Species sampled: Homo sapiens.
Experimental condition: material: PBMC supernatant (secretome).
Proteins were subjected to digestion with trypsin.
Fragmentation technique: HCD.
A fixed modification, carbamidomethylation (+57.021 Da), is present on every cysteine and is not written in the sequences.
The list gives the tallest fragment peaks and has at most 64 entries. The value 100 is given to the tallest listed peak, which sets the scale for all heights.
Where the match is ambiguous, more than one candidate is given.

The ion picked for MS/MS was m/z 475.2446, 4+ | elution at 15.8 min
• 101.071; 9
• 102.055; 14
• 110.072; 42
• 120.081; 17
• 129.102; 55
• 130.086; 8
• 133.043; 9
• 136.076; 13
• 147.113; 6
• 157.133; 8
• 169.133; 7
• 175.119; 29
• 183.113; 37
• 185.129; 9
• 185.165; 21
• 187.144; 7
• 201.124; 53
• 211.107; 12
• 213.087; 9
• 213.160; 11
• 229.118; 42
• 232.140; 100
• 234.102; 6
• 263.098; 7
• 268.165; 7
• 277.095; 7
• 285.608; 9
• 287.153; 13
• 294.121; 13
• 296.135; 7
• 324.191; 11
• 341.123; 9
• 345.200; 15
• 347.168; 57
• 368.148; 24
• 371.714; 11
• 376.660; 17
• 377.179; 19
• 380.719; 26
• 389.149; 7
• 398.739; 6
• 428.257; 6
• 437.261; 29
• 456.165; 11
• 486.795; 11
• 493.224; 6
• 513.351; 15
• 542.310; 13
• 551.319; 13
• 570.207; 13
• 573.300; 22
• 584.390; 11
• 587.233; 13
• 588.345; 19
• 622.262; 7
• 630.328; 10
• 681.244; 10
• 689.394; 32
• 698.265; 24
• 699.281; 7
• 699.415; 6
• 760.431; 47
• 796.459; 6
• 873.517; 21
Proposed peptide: GTHCNQVEVIATLKDGR
P(correct): 99%
Mods: only the fixed ones
Theoretical neutral mass: 1896.9476 Da
Explained intensity: 66%
Backbone bonds with an ion: 13 of 16
From protein: Platelet basic protein (PPBP, P02775)
Position in protein: 86-102
Precursor neutral mass: 1896.949 Da
Order taken from the database: G1-H3, L13-K14
Marked peaks: {"175.119": "y1", "232.140": "y2", "347.168": "y3", "588.345": "y5", "689.394": "y6", "345.200": "y6^2", "760.431": "y7", "380.719": "y7^2", "873.517": "y8", "437.261": "y8^2", "486.795": "y9^2", "551.319": "y10^2", "296.135": "b3", "456.165": "b4", "570.207": "b5", "285.608": "b5^2", "698.265": "b6", "371.714": "y7-H2O^2", "428.257": "y8-H2O^2", "542.310": "y10-H2O^2", "277.095": "b5-NH3^2", "681.244": "b6-NH3", "341.123": "b6-NH3^2", "157.133": "internal IA-CO", "185.129": "internal IA", "185.165": "internal VI-CO", "201.124": "internal VE-CO", "211.107": "internal VE-H2O", "213.160": "internal VI", "229.118": "internal VE", "101.071": "Imm-Q", "102.055": "Imm-E", "110.072": "Imm-H", "133.043": "Imm-C(cam)"}
Probable co-eluting peptide: KICLDPDAPRIK (3+), giving y1 147.113, y4 513.351, y5 584.390, b5 630.328, y6 699.415